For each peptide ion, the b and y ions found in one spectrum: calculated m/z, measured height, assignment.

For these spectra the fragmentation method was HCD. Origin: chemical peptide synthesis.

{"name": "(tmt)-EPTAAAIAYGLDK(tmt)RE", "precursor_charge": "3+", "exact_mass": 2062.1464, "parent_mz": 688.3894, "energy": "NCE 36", "mz": [304.162,331.213,359.213,388.727,456.266,473.780,555.311,557.313,590.830,628.350,647.372,661.419,682.890,699.387,718.409,753.927,770.425,776.446,804.451,852.978,880.503,883.509,889.530,946.552,1109.615,1180.652,1293.736,1402.742], "intensity": [2,100,52,3,1,3,4,2,4,9,3,12,2,13,3,3,22,2,2,33,1,5,2,6,4,5,1,2], "ion": ["y2","y3++","b1","y4++","b2","y6++","y7++","b3","y8++","b4","y9++","y3","y10++","b5","y11++","y12++","b6","y4","y13++","y14++","b13++","b7","y5","y6","y7","y8","y9","b12"]}

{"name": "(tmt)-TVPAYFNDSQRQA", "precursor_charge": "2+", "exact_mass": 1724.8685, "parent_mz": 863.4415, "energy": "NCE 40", "mz": [218.114,331.218,374.215,430.286,502.273,527.339,589.305,598.376,704.332,761.440,818.375,908.508,965.444,1022.551,1128.507,1137.578,1199.544,1296.597,1395.665], "intensity": [3,100,5,44,4,2,50,19,4,13,3,3,6,2,5,4,5,22,4], "ion": ["y2","b1","y3","b2","y4","b3","y5","b4","y6","b5","y7","b6","y8","b7","y9","b8","y10","y11","y12"]}

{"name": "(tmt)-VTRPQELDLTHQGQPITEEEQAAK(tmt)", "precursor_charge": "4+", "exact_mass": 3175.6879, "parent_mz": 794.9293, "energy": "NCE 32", "mz": [376.276,447.313,507.286,518.350,549.972,568.979,584.830,611.665,641.372,644.016,646.409,672.864,681.711,691.896,715.394,758.408,760.425,775.451,789.406,801.422,824.454,844.436,852.965,887.122,904.494,910.801,916.994,934.480,965.521,1022.063,1033.536,1134.584,1137.108,1168.652,1201.629,1247.668,1266.151,1344.721,1382.784,1529.801], "intensity": [28,47,5,45,17,26,21,100,7,12,28,14,22,22,5,12,28,24,3,19,16,17,16,16,21,5,62,2,2,5,17,29,2,3,3,3,3,24,5,2], "ion": ["y1","y2","b11+++","y3","b12+++","b13+++","b8++","b14+++","b9++","b15+++","y4","y10++","b16+++","b10++","b17+++","b18+++","b11++","y5","y19+++","b19+++","b12++","b20+++","b13++","b21+++","y6","b22+++","b14++","b23+++","b15++","b16++","y7","y8","b18++","b8","b19++","y9","b20++","y10","b10","y12"]}

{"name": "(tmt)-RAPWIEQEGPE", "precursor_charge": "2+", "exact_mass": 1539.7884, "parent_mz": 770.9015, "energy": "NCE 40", "mz": [148.060,245.113,302.135,386.271,427.266,431.177,457.308,491.787,555.817,559.236,620.338,648.849,697.375,740.440,853.525,982.567,1110.626,1239.668,1296.690], "intensity": [10,100,27,23,17,3,10,55,47,2,42,32,5,16,11,24,8,13,10], "ion": ["y1","y2","y3","b1","b5++","y4","b2","b6++","b7++","y5","b8++","b9++","b10++","b4","b5","b6","b7","b8","b9"]}

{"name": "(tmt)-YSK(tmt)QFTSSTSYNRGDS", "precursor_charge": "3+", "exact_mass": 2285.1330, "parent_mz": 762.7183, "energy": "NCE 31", "mz": [393.234,419.265,434.199,480.266,483.295,548.242,556.829,607.353,650.869,694.385,711.306,744.909,788.425,798.338,869.956,899.385,903.945,926.978,947.461,986.417,1073.449,1174.497,1321.566], "intensity": [35,35,6,6,76,6,94,100,59,47,12,47,59,24,24,18,12,24,29,18,29,24,12], "ion": ["b1","b3++","y4","b2","b4++","y5","b5++","b6++","b7++","b8++","y6","b9++","b10++","y7","b11++","y8","y14++","b12++","y15++","y9","y10","y11","y12"]}